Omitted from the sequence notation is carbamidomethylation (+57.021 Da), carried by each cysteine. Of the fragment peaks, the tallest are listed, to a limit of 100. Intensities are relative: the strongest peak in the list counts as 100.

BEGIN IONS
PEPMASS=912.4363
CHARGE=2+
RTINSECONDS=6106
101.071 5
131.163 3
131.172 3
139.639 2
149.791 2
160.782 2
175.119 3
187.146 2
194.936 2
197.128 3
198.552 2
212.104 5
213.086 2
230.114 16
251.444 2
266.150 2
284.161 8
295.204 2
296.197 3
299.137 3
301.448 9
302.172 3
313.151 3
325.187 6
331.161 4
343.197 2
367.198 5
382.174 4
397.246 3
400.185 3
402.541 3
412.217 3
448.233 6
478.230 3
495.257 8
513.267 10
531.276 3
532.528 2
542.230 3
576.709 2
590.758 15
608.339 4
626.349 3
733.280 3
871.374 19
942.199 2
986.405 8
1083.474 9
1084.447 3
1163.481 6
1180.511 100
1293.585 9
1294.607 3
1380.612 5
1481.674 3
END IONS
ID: ITQTSLPPDMYECLR (0.99)
Modified residues: only the fixed ones; Molecular formula: C78H126N20O26S2; Calculated monoisotopic mass: 1822.8594 Da; Matched intensity: 72%; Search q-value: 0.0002; Residues whose order the peaks leave open: I1-Q3, T4-S5, M10-E12, C13-L14
Labelled peaks: 101.071 = imm(Q), 175.119 = y1, 187.146 = a2, 197.128 = b2-H2O, 212.104 = internal TQ-H2O, 213.086 = internal PD, 230.114 = internal TQ, 284.161 = internal TSL-H2O, 302.172 = internal TSL, 313.151 = internal TQT-H2O, 325.187 = b3-H2O, 331.161 = internal TQT, 343.197 = b3, 448.233 = y3, 513.267 = b5-H2O, 531.276 = b5, 542.230 = y8²⁺, 590.758 = y9²⁺, 626.349 = b6-H2O, 733.280 = internal PPDMYE, 871.374 = y6, 986.405 = y7, 1163.481 = y9-NH3, 1180.511 = y9, 1293.585 = y10, 1481.674 = y12

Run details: Source organism: Sus scrofa domesticus. Peptides were produced with trypsin as the protease. Instrument and fragmentation method: Q Exactive HF, HCD.